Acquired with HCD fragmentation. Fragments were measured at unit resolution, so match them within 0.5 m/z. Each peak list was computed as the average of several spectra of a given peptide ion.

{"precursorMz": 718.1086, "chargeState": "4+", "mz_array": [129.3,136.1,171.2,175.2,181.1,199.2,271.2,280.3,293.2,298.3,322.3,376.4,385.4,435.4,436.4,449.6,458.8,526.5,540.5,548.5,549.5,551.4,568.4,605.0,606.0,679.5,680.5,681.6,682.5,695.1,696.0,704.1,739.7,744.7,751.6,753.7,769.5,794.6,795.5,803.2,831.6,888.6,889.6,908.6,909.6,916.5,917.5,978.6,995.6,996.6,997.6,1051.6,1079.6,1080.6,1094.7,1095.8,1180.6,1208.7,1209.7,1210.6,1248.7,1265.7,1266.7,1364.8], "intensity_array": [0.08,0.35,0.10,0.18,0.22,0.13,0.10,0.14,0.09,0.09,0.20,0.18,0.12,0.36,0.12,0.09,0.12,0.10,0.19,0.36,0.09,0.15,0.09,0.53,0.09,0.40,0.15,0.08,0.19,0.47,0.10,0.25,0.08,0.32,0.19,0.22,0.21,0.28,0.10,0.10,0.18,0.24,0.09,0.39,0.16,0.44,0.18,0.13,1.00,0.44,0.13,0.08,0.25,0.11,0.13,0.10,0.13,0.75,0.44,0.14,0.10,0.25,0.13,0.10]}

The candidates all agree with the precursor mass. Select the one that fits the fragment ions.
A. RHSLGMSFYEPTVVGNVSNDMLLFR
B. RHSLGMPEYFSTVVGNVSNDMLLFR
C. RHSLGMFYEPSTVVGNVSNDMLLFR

The answer is A. Matched b and y ions: 26 for A, 21 for B and 21 for C.

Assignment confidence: 99%
Fragment annotation: a1 at 129.3; imm(Y) at 136.1; y1 at 175.2; y2 at 322.3; b7²⁺ at 385.4; y3 at 435.4; y3 M+1 at 436.4; b8²⁺ at 458.8; b9²⁺ at 540.5; y4 at 548.5; y4 M+1 at 549.5; b5 at 551.4; b10²⁺ or y10²⁺ at 605.0; y5 at 679.5; y5 M+1 at 680.5; b6 at 682.5; b12-H2O²⁺ at 695.1; b12²⁺ at 704.1; b13-H2O²⁺ at 744.7; b7-H2O at 751.6; b13²⁺ at 753.7; b7 at 769.5; y6 at 794.6; y6 M+1 at 795.5; b14²⁺ at 803.2; b15²⁺ or y15²⁺ at 831.6; b16²⁺ at 888.6; y7 at 908.6; y7 M+1 at 909.6; b8 at 916.5; b8 M+1 at 917.5; y8-NH3 at 978.6; y8 at 995.6; y8 M+1 at 996.6; b9 at 1079.6; b9 M+1 at 1080.6; y9 at 1094.7; y9 M+1 at 1095.8; a10 at 1180.6; y10 or b10 at 1208.7; y11-NH3 at 1248.7; y11 at 1265.7; y11 M+1 at 1266.7; y12 at 1364.8